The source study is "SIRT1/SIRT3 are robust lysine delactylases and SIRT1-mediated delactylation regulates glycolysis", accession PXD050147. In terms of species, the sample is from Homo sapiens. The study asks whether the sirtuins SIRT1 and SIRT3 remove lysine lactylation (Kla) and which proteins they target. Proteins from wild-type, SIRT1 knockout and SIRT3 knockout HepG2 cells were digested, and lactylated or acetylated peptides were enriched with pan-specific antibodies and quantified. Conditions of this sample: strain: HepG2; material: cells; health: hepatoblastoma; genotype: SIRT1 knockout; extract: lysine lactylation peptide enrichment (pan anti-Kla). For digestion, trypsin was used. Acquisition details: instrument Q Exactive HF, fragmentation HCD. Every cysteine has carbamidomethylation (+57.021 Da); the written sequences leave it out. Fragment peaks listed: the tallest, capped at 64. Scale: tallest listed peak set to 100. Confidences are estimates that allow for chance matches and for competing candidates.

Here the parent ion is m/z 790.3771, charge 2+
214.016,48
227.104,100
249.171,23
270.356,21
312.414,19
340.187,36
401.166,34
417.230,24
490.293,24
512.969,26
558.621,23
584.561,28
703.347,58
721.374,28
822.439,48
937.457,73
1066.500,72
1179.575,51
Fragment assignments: 227.104 -> internal-PE; 340.187 -> internal-PEL; 401.166 -> b4+; 703.347 -> y12++; 721.374 -> y6+; 822.439 -> y7+; 937.457 -> y8+; 1066.500 -> y9+; 1179.575 -> y10+
Matches:
1. SSPELEDTATSSK(+72.02)R	very weak, 35%